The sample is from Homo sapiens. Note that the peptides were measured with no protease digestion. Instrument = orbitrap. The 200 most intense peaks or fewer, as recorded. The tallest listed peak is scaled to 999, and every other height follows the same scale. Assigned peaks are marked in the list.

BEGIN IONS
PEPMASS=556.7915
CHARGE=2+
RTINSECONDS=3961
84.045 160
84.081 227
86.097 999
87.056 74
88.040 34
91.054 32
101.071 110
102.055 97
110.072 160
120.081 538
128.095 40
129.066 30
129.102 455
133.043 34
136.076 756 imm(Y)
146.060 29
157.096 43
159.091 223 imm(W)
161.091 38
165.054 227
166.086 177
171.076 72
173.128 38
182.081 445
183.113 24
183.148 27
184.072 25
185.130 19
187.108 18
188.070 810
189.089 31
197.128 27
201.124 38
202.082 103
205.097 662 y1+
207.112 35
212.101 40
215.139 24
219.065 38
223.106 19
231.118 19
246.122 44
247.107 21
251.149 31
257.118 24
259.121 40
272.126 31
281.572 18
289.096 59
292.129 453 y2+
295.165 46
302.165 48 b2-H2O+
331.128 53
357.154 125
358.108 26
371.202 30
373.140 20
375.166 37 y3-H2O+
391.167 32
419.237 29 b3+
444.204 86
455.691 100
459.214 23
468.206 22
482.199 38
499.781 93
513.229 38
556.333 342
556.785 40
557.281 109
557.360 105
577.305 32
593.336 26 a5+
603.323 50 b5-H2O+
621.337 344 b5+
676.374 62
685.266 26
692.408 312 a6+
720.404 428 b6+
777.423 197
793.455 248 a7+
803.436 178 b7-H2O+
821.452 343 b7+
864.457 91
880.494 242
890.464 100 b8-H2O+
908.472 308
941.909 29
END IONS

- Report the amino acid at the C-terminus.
  Tryptophan, symbol W.

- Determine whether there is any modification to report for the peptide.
  None.

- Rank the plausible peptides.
  1. RYVTTVTSW 0.99

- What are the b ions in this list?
  b3, b5, b6 and b7.